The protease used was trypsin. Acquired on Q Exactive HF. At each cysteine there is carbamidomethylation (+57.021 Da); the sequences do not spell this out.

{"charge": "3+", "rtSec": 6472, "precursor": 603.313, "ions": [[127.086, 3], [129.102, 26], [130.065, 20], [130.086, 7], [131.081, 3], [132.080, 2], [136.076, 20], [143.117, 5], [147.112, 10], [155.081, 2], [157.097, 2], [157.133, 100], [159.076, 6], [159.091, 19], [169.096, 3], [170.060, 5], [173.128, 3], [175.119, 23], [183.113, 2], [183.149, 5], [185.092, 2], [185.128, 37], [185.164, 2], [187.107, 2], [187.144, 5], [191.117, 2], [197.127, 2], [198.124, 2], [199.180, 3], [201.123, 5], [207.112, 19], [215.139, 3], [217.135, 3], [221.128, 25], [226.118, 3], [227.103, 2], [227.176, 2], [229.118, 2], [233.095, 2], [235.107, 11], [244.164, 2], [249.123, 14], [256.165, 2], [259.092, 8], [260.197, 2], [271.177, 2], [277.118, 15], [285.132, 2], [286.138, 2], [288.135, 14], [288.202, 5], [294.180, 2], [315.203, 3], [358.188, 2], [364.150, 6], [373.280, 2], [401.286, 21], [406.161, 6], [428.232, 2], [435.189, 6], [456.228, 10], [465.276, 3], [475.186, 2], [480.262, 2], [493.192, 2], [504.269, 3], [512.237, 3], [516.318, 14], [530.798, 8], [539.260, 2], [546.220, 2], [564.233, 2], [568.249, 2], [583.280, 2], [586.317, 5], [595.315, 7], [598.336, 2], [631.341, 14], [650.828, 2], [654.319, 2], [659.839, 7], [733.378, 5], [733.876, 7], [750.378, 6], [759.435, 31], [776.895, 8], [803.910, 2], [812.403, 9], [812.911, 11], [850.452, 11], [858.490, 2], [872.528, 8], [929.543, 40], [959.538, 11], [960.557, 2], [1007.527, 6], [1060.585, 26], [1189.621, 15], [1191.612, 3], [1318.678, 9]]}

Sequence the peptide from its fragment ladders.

The precursor has m/z 603.313 and charge 3+, which gives a neutral mass of 1806.917 Da.

y ions, from the C-terminus, starting at water plus a proton (19.018):
y1 175.119: +156.101 = R
y2 288.202: +113.083 = L/I
y3 401.286: +113.084 = L/I
y4 516.318: +115.032 = D
y5 631.341: +115.023 = D
y6 759.435: +128.094 = K
y7 872.528: +113.093 = L/I
y8 929.543: +57.015 = G
y9 1060.585: +131.042 = M
y10 1189.621: +129.036 = E
y11 1318.678: +129.057 = E
MH+ exceeds the last y ion by 489.25, corresponding to a gap that this step does not resolve

b series, read from the N-terminus, starting from a proton (1.007):
b2 185.128: +184.121 = a gap, perhaps A + L/I
b3 256.165: +71.037 = A

Given the precursor mass, the b ion at 256.165 and the y ion at 1318.678 break bonds that are 234.09 apart: a gap, perhaps A + Y, or F + S

Partial sequence: <184.121>A<234.09>EEMGLKDDLLR. Each L may be isoleucine.

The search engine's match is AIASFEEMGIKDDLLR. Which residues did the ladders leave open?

184.121: AI, 184.121 by calculation
234.09: SF, 234.100 by calculation
Whole peptide: calculated 1806.919 Da, measured 1806.917.

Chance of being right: 99%
Assignments: [(157.133, "a2"), (929.543, "y8"), (185.128, "b2"), (759.435, "y6"), (1060.585, "y9"), (175.119, "y1"), (401.286, "y3"), (207.112, "int. SF-CO"), (1189.621, "y10"), (277.118, "int. FE"), (516.318, "y4"), (631.341, "y5"), (249.123, "int. FE-CO"), (812.911, "y14 2+ 13C"), (235.107, "int. SF"), (812.403, "y14 2+"), (1318.678, "y11"), (259.092, "int. EE"), (872.528, "y7"), (776.895, "y13 2+"), (530.798, "y9 2+"), (659.839, "y11 2+"), (733.876, "y12 2+ 13C"), (595.315, "y10 2+"), (406.161, "int. FEE"), (159.076, "int. AS"), (364.150, "int. SFE"), (435.189, "int. ASFE"), (586.317, "y10-H2O 2+"), (201.123, "int. DL-CO"), (288.202, "y2"), (733.378, "y12 2+"), (131.081, "int. AS-CO"), (199.180, "int. LL-CO"), (465.276, "y8 2+"), (256.165, "b3"), (493.192, "int. SFEE"), (650.828, "y11-H2O 2+"), (229.118, "int. DL"), (227.176, "int. LL"), (271.177, "y2-NH3")]